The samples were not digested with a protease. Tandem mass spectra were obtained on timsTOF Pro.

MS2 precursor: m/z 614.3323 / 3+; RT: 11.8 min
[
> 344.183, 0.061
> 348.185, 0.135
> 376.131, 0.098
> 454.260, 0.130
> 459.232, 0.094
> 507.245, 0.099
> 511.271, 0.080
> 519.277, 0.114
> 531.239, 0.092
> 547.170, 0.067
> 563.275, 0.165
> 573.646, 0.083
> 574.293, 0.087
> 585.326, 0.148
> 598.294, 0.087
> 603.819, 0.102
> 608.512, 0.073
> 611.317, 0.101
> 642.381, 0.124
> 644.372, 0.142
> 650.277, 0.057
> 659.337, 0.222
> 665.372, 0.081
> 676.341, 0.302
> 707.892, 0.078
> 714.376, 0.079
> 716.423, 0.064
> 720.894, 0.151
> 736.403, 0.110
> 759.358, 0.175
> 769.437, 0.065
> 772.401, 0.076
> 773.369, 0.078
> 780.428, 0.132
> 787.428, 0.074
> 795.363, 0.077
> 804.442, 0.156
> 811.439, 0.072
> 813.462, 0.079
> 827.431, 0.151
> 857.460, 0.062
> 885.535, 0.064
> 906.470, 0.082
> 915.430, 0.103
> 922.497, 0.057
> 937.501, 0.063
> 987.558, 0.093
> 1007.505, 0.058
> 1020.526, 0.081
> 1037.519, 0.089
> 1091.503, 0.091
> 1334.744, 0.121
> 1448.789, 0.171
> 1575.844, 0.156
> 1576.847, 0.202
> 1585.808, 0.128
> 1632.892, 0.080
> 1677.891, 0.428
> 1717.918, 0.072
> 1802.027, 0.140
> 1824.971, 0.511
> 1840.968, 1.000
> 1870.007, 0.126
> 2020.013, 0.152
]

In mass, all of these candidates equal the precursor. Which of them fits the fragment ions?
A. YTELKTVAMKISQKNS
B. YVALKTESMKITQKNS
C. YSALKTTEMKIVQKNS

Option A. Tally of matched b and y ions: 11 for A, 3 for B and 3 for C.

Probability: 99%
Fragment matches: y3 348.185, y5 563.275, y6 676.341, y7 804.442, y11(2+) 603.819, y12 1334.744, y14 1576.847, y15 1677.891, b4 507.245, b8 906.470, b9 1037.519, b9(2+) 519.277, b14(2+) 811.439, y6-NH3 659.337, y7-NH3 787.428, y8-H2O(2+) 459.232, y14-NH3(2+) 780.428, b15-H2O 1717.918, prec 1840.968